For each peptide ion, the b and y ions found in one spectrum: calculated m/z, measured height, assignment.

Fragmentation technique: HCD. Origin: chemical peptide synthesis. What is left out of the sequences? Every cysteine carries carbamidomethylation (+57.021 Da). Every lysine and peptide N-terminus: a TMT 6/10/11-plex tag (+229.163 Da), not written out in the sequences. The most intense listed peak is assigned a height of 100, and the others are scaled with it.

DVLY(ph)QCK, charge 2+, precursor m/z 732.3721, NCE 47
345.197	100 b1
444.266	49 b2
557.350	32 b3
376.276	18 y1
536.306	15 y2
664.365	6 y3
800.379	6 b4
928.438	2 b5

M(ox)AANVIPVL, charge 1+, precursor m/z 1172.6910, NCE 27
845.475	100 b6
732.391	35 b5
633.323	8 b4
1041.596	8 b8
519.280	5 b3
377.206	3 b1
328.223	2 y3
448.243	2 b2

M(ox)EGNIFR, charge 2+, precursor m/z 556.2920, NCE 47
175.119	100 y1
606.336	43 y5
735.378	22 y6
322.187	17 y2
677.313	10 b4
377.206	6 b1
435.271	6 y3
368.193	5 y6^2+
549.314	5 y4
790.397	4 b5
506.248	3 b2
563.270	3 b3

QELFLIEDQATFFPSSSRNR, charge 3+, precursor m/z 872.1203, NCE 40
747.424	100 b4
860.508	99 b5
600.355	60 b3
120.081	42 imm(F)
487.271	42 b2
973.592	33 b6
803.412	20 y7
1217.661	20 b8
358.229	19 b1
175.119	18 y1
699.350	18 y12^2+
402.210	14 y7^2+
1102.635	12 b7
950.480	8 y8
475.744	7 y8^2+
934.469	7 y16^2+
289.162	5 y2
549.278	5 y9^2+
599.802	5 y10^2+
1097.549	5 y9
1198.596	5 y10
706.359	4 y6
1220.621	4 b19^2+
756.863	3 y13^2+
1064.545	3 y18^2+
635.320	2 y11^2+
1345.720	2 b9
266.651	1 y4^2+

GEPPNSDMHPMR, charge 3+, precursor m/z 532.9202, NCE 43
416.234	100 b2
403.212	49 y3
513.287	39 b3
175.119	26 y1
671.312	14 y5
287.192	13 b1
540.271	10 y4
926.442	9 b7
270.639	5 y4^2+
724.383	4 b5
873.371	4 y7
987.414	4 y8
306.159	3 y2
786.339	3 y6
202.110	2 y3^2+
1057.482	2 b8
1084.466	2 y9

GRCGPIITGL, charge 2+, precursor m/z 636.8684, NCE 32
542.810	100 b8^2+
492.287	99 b7^2+
571.321	64 b9^2+
435.745	60 b6^2+
290.171	38 y3
189.123	23 y2
983.566	22 b7
870.482	18 b6
132.102	8 y1
403.255	8 y4
379.202	5 b5^2+
443.293	5 b2
660.345	4 b4
613.392	3 y6
1084.614	3 b8
287.192	2 b1
603.323	2 b3
1141.635	2 b9